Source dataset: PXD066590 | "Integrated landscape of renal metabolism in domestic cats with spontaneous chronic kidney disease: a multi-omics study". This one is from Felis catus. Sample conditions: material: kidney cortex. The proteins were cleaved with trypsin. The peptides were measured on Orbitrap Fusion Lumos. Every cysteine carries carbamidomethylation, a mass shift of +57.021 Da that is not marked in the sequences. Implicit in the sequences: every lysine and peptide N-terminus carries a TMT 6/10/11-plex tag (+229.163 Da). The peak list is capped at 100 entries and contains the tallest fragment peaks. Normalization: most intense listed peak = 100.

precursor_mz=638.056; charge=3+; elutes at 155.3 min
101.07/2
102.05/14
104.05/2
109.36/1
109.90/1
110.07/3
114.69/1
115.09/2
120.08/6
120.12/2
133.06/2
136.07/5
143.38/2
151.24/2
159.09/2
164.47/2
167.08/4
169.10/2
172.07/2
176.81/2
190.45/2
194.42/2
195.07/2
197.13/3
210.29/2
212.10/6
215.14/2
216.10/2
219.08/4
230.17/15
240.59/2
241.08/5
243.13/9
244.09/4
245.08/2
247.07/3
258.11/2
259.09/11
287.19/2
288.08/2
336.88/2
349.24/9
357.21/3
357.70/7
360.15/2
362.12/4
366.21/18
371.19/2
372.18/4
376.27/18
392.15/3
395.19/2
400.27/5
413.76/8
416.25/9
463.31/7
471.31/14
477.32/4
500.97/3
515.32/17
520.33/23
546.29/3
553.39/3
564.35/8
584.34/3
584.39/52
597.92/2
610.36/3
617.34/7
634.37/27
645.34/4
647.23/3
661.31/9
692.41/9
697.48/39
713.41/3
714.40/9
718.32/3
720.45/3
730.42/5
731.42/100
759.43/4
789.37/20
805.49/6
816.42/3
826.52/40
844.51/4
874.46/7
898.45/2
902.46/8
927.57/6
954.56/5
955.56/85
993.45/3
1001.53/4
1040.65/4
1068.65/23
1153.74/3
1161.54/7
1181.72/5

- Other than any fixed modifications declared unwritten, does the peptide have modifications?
  No.

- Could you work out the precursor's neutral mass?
  By the relation M = (m/z − 1.00728) × 3, M is 1911.146 Da.

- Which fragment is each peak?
  * 376.27 = y1
* 463.31 = y2
* 520.33 = y3
* 634.37 = y4
* 731.42 = y5
* 366.21 = y5++
* 844.51 = y6
* 287.19 = b1
* 400.27 = b2
* 471.31 = b3
* 584.39 = b4
* 697.48 = b5
* 826.52 = b6
* 955.56 = b7
* 1068.65 = b8
* 1181.72 = b9
* 617.34 = y4-NH3
* 713.41 = y5-H2O
* 714.40 = y5-NH3
* 357.21 = y5-H2O++
* 357.70 = y5-NH3++
* 927.57 = a7
* 1040.65 = a8
* 1153.74 = a9
* 212.10 = PN internal
* 215.14 = LE-CO internal
* 241.08 = EE-H2O internal
* 243.13 = LE internal
* 259.09 = EE internal
* 372.18 = LEE internal
* 102.05 = imm. E
* 230.17 = whole tag

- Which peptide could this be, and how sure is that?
  GIALLEELLPNGSK [almost certain]
Probably mixed in: NMADQIVQEICSQIQSTK [z=4] - y2 477.32, b3 546.29, y3 564.35, b4 661.31, y4 692.41, b5 789.37, y5 805.49, b6 902.46, b7 1001.53